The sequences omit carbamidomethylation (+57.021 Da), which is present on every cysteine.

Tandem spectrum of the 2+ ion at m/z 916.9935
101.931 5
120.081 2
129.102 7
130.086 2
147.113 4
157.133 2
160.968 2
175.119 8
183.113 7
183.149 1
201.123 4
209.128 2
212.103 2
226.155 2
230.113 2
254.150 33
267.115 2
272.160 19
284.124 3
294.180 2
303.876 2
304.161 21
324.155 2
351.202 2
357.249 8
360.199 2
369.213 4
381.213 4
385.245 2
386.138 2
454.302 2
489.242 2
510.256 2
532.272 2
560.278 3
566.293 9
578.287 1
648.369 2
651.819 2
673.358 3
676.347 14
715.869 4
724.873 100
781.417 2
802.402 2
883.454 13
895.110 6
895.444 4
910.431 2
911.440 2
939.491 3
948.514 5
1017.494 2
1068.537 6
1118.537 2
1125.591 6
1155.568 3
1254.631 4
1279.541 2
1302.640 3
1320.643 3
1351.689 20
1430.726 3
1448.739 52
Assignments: y_1 = 147.113, y_2 = 294.180, y_3 = 381.213, y_4 = 510.256, y_7 = 883.454, y_10 = 1125.591, y_11 = 1254.631, y_12 = 1351.689, y_12++ = 676.347, y_13 = 1448.739, y_13++ = 724.873, y_14++ = 781.417, b_2 = 201.123, b_3 = 272.160, b_4 = 385.245, y_1-H2O = 129.102, y_1-NH3 = 130.086, y_13-H2O = 1430.726, y_13-H2O++ = 715.869, b_2-H2O = 183.113, b_3-H2O = 254.150, a_4 = 357.249, int. KP = 226.155, int. PEG = 284.124, int. PPE = 324.155, int. SALP = 369.213, int. PPEGGK = 566.293, Imm-F = 120.081
Sequence: LSALPPEGGKPYLESFK
Confidence: almost certain
Other possibilities: none close
Mods: none
Molecular formula: C86H133N19O25
Precursor error: +0.2 ppm
Intensity explained: 75%
Bond coverage: 11 of 16
Stretches of unproven order: L1-S2, G8-K10, P11-L13

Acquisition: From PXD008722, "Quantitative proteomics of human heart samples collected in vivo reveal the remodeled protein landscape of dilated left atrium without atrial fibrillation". Species sampled: Homo sapiens. Experimental condition: material: right atrium biopsy; clinical group: mitral valve regurgitation; fraction: 12. Enzyme: trypsin. Spectra were recorded on Q Exactive using HCD fragmentation.